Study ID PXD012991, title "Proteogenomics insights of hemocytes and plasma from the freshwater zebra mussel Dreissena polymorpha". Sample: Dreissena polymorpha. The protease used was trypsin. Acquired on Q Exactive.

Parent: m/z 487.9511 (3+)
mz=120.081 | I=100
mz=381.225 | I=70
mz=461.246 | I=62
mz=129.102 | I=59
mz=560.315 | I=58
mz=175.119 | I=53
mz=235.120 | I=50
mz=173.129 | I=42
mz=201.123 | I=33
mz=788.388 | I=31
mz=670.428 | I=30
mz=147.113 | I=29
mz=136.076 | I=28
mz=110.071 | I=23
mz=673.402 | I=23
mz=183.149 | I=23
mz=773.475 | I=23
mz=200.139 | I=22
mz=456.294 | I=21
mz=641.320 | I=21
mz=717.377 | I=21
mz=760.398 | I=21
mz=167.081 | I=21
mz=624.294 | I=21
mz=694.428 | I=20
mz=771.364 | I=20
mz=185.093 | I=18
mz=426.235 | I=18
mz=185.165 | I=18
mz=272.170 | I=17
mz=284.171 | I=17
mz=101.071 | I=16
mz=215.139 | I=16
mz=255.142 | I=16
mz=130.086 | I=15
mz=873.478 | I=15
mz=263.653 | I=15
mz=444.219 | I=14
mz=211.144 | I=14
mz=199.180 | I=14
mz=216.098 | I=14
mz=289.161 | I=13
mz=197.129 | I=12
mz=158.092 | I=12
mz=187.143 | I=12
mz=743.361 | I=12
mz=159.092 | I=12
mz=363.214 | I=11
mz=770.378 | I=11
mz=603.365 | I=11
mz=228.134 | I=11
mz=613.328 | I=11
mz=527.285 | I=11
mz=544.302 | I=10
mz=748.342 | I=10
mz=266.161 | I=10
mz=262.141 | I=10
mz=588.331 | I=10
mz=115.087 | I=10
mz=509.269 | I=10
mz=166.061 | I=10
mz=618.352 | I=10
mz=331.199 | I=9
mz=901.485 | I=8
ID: PLTNTQITVIPHK
ID confidence: 0.99
Not ruled out: none in contention
Calculated mass: 1460.8351 Da
Matched intensity: 25%
Cleavages seen: 7 of 12
Protein: Uncharacterized protein (DPMN_037776, A0A9D4RML7)
Protein's organism: Dreissena polymorpha
Neutral mass: 1460.831 Da
Ion assignments: y1 +K = 147.113, y2 +H = 284.171, y3 +P = 381.225, y6 +TVI = 694.428, b2 +PL = 211.144, b4 +TN = 426.235, b5 +T = 527.285, y1-H2O = 129.102, y1-NH3 = 130.086, y2-H2O = 266.161, y3-H2O = 363.214, b5-H2O = 509.269, a2 = 183.149, imm Q = 101.071, imm H = 110.071